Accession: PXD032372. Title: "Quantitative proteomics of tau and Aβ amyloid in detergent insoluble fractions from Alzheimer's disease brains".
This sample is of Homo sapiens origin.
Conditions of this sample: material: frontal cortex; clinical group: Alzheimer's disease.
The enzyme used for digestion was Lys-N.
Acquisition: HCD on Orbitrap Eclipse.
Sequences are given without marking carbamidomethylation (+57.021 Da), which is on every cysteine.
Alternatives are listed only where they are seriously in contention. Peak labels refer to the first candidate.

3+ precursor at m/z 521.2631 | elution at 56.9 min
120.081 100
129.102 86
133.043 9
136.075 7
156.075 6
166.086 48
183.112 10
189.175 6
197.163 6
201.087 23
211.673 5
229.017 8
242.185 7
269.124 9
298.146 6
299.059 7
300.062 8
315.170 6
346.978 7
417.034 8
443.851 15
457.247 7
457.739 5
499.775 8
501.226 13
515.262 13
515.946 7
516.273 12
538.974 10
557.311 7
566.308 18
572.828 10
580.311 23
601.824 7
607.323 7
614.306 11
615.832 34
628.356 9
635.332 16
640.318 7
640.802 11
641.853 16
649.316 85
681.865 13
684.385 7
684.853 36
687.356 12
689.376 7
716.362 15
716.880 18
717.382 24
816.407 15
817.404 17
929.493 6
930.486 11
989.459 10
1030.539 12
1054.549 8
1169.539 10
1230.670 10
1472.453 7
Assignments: 166.086 = y1; 689.376 = y6; 315.170 = b3; 501.226 = b5; 614.306 = b6; 515.262 = b9^2; 649.316 = b12^2; 298.146 = b3-NH3; 640.318 = b12-H2O^2; 640.802 = b12-NH3^2; 269.124 = int GPN; 120.081 = imm. F; 133.043 = imm. C(cam)
What it could be: {"KGEGEICVRGPNVF": "99%"}
Modifications: only the fixed ones | Elemental formula: C67H108N20O21S | Precursor error: -2.8 ppm | Share of listed intensity explained: 34% | Bonds covered: 7 of 13 | Species: Homo sapiens